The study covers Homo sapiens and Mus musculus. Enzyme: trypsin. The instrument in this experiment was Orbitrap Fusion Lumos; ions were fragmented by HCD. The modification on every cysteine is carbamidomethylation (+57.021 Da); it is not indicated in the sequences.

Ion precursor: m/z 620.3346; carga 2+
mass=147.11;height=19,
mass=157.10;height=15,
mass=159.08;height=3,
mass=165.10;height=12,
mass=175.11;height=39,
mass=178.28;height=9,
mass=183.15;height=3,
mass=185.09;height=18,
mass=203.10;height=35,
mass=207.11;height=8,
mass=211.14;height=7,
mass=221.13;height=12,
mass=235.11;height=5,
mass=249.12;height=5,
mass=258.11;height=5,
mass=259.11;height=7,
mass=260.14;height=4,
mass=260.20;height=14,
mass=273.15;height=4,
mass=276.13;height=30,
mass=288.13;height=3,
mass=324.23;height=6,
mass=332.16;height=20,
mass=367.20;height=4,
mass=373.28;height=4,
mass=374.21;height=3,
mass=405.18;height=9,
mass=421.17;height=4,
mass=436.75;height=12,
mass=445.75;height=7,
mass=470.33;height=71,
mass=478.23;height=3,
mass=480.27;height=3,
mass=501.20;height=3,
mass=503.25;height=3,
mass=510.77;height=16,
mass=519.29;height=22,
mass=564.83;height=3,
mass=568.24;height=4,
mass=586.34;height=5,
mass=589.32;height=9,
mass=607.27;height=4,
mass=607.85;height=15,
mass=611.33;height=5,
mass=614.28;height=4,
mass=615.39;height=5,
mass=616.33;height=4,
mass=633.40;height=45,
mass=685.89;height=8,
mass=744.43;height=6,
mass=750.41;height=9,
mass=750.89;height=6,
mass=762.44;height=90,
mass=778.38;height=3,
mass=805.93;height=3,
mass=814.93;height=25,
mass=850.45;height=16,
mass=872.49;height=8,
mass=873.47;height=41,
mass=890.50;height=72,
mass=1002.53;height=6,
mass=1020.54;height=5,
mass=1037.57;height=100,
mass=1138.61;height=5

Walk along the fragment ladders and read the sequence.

For precursor m/z 620.3346 and charge 2+: neutral mass 1238.655 Da.

y series from the C-terminal end, starting value H2O + H+ (19.018):
y1 147.11: +128.09 = K
y2 260.20: +113.09 = L/I
y3 373.28: +113.08 = L/I
y4 470.33: +97.05 = P
y5 633.40: +163.07 = Y
y6 762.44: +129.04 = E
y7 890.50: +128.06 = Q
y8 1037.57: +147.07 = F
y9 1138.61: +101.04 = T
From: last y ion; to: whole peptide (MH+); difference: 101.05 = T

The b series is read from the N-terminus and starts from a proton (1.007):
b2 203.10: +202.09 = perhaps A + M, or T + T (order unknown)
b4 478.23: +275.13 = perhaps F + Q, or K + M(+15.99) (order unknown)
b5 607.27: +129.04 = E

Record: peptide TTFQEYPLIK, matched; mass 1238.655 Da, calculated. Telling L from I takes more than these masses.

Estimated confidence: 99%
Peak identities: 147.11 (y1) | 175.11 (a2) | 183.15 (internal PL-CO) | 185.09 (b2-H2O) | 203.10 (b2) | 211.14 (internal PL) | 221.13 (internal TF-CO) | 249.12 (internal TF) | 258.11 (internal QE) | 260.20 (y2) | 276.13 (internal FQ) | 324.23 (internal PLI) | 332.16 (b3-H2O) | 373.28 (y3) | 374.21 (internal YPL) | 405.18 (internal FQE) | 421.17 (internal QEY) | 436.75 (y7-H2O++) | 445.75 (y7++) | 470.33 (y4) | 478.23 (b4) | 503.25 (internal EYPL) | 510.77 (y8-NH3++) | 519.29 (y8++) | 568.24 (internal FQEY) | 607.27 (b5) | 611.33 (precursor-H2O++) | 633.40 (y5) | 744.43 (y6-H2O) | 762.44 (y6) | 872.49 (y7-H2O) | 873.47 (y7-NH3) | 890.50 (y7) | 1020.54 (y8-NH3) | 1037.57 (y8) | 1138.61 (y9)